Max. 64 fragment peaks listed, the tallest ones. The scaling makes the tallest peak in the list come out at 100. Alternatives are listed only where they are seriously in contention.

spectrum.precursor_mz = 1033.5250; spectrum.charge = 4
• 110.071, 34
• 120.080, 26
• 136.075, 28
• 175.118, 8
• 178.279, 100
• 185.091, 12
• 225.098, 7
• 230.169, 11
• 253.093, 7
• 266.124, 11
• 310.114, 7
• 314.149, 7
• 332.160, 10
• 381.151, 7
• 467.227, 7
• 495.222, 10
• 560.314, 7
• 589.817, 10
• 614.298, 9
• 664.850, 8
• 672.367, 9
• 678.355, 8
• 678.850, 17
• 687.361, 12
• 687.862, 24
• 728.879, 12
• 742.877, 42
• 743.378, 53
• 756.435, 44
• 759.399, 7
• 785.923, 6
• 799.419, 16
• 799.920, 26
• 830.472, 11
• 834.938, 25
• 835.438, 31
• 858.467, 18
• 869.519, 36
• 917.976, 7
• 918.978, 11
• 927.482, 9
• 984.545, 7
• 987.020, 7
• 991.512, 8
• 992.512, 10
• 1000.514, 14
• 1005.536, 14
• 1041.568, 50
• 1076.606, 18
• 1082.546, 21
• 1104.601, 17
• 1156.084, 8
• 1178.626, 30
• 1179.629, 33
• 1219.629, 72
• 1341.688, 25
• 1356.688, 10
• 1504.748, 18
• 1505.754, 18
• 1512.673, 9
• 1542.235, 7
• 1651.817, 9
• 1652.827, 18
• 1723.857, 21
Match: RDLTSVSVFVDHQLAPSFYFVAFYYHGDIPVANSLR, probability 0.99
Modifications: none | Error: +0.4 ppm | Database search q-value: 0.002 | Residues whose order the peaks leave open: R1-V6, P16-F18, Y19-A22, P30-V31, A32-L35
Peak annotations:
ion	m/z
y1	175.118
y5	560.314
y7	756.435
y8	869.519
y9	984.545
y10	1041.568
y11	1178.626
y11^2	589.817
y12	1341.688
y13	1504.748
y14	1651.817
b6	672.367
b7	759.399
b8	858.467
b9	1005.536
b10	1104.601
b11	1219.629
b12	1356.688
b12^2	678.850
b13^2	742.877
b14^2	799.419
b15^2	834.938
b18^2	1000.514
b17-H2O^2	917.976
b18-H2O^2	991.512
a8	830.472
a10	1076.606
internal-PS	185.091
internal-DH-CO	225.098
internal-DH	253.093
internal-HQ	266.124
internal-HGD	310.114
internal-PSF-H2O	314.149
internal-PSF	332.160
internal-DHQ	381.151
internal-PSFY	495.222
H immonium	110.071
F immonium	120.080
Y immonium	136.075
b13^2+i	743.378
b14^2+i	799.920
b15^2+i	835.438
y11+i	1179.629
y13+i	1505.754

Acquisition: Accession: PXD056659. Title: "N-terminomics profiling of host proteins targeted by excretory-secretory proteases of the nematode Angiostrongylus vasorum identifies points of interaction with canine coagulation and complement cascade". The study's record names Canis lupus familiaris and Angiostrongylus vasorum. Experimental condition: material: plasma (citrate); health: healthy; tmt channels: Angiostrongylus vasorum ESP-treated and PBS control, 5 dogs each; extract: post-polymer N-terminal peptides (TAILS). The digestion used trypsin. MS2 spectra: HCD, acquired on Orbitrap Fusion Lumos.